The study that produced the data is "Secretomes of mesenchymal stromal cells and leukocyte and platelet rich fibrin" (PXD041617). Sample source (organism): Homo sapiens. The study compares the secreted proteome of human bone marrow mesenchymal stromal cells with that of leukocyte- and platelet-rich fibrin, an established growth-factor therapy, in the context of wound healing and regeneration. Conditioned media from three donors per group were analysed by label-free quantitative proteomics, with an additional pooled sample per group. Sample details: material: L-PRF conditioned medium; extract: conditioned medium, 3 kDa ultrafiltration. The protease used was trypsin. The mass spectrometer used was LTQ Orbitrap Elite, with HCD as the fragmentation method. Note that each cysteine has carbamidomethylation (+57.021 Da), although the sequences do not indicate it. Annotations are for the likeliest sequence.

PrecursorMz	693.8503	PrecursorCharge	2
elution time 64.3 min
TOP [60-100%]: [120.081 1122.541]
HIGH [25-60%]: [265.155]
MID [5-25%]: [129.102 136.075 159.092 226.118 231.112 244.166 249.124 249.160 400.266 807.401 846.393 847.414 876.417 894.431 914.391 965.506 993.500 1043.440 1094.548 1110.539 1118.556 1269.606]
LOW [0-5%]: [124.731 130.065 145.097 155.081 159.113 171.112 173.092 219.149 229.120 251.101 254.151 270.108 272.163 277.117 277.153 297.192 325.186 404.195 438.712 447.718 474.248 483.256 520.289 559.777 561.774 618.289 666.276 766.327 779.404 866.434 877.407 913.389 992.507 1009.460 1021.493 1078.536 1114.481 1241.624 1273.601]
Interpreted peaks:
m/z 265.155: y2
m/z 1110.539: y10
m/z 1273.601: y11
m/z 277.153: b2
m/z 520.289: b4
m/z 807.401: b7
m/z 894.431: b8
m/z 447.718: b8(2+)
m/z 993.500: b9
m/z 1122.541: b10
m/z 561.774: b10(2+)
m/z 1269.606: b11
m/z 876.417: b8-18
m/z 877.407: b8-17
m/z 438.712: b8-18(2+)
m/z 249.160: a2
m/z 779.404: a7
m/z 866.434: a8
m/z 965.506: a9
m/z 1094.548: a10
m/z 229.120: internal VE
m/z 249.124: internal EF-28
m/z 251.101: internal YS
m/z 277.117: internal EF
m/z 120.081: F immonium
m/z 136.075: Y immonium
ID: LYSRTGESVEFV
P(correct): 99%
Alternatives: nothing close
Chemical formula: C62H95N15O21
Precursor error: +2.4 ppm
Share of listed intensity explained: 70%
Bond coverage: 8 of 11
From protein: Complement factor H (CFH, P08603)
Protein's organism: Homo sapiens
Specificity: one end was not made by the enzyme
Residues whose order the peaks leave open: S3-R4, T5-E7